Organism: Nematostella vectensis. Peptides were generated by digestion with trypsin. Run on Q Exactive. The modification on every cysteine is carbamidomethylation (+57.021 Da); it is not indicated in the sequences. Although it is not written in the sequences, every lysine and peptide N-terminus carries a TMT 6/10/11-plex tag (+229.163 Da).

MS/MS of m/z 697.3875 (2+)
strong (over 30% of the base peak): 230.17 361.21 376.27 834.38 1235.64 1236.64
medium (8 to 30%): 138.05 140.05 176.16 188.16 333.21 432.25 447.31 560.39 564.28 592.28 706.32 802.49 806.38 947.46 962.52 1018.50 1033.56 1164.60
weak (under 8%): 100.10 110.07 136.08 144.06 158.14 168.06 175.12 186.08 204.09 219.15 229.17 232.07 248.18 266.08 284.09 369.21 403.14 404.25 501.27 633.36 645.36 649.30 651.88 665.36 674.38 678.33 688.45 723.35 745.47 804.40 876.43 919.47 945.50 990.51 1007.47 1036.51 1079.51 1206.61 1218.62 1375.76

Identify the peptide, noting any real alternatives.
MACGGQLAK, probability 0.99

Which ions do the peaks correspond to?
230.17 [intact tag], 232.07 [internal AC], 333.21 [a1], 361.21 [b1], 376.27 [y1], 403.14 [internal CGGQ], 404.25 [a2], 432.25 [b2], 447.31 [y2], 560.39 [y3], 564.28 [a3], 592.28 [b3], 649.30 [b4], 678.33 [a5], 688.45 [y4], 706.32 [b5], 745.47 [y5], 802.49 [y6], 806.38 [a6], 834.38 [b6], 919.47 [a7], 945.50 [y7-NH3], 947.46 [b7], 962.52 [y7], 1018.50 [b8], 1033.56 [y8]

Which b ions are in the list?
b1, b2, b3, b4, b5, b6, b7 and b8.

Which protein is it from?
FAD-binding PCMH-type domain-containing protein (NEMVEDRAFT_v1g192610, A7SR70), residues 1204 to 1212.

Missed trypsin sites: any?
No missed sites.

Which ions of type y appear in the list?
y1, y2, y3, y4, y5, y6, y7 and y8.